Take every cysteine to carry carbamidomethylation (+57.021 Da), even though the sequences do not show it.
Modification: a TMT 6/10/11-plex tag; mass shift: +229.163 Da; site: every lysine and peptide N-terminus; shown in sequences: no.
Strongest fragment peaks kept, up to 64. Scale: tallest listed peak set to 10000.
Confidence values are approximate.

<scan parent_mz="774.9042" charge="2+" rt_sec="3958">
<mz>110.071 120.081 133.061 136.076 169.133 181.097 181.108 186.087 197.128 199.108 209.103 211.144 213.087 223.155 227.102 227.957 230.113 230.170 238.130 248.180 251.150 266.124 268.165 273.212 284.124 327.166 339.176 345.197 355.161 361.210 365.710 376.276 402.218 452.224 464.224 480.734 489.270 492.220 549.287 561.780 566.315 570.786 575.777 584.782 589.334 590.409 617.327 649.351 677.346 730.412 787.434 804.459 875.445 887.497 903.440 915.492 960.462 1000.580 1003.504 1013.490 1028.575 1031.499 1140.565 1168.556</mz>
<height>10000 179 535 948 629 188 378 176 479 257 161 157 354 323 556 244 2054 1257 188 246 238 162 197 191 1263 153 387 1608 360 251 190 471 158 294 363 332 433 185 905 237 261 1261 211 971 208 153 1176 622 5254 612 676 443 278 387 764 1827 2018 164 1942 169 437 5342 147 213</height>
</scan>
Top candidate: MQQLGQIYQPN, 0.99
PTMs: only the fixed ones | Theoretical neutral mass: 1547.7969 Da | Explained intensity: 21% | Protein match: Polyadenylate-binding protein (pAbp, P21187) | Position in protein: 385-395 | Precursor neutral mass: 1547.794 Da | Order not fixed by the main ion series: Y8-Q9
Explained peaks:
133.06  y1
136.08  Y immonium
213.09  y2-NH3
230.11  y2
230.17  whole tag
361.21  b1
489.27  b2
589.33  a3
617.33  b3
730.41  b4
787.43  b5
887.50  a6
915.49  b6
1000.58  a7
1028.58  b7

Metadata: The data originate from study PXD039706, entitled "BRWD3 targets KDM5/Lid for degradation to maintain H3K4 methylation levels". Sample from Drosophila melanogaster. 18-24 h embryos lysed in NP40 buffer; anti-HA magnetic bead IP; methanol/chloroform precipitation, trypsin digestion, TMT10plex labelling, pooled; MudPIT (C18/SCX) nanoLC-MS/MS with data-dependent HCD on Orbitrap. The sample: material: embryos; time: 18-24 h after egg laying; extract: anti-HA immunoprecipitation; mixed conditions: BRWD3-HA IP and Oregon-R control IP, 3 replicates each. The protease used was trypsin. Acquired on Orbitrap Fusion with HCD.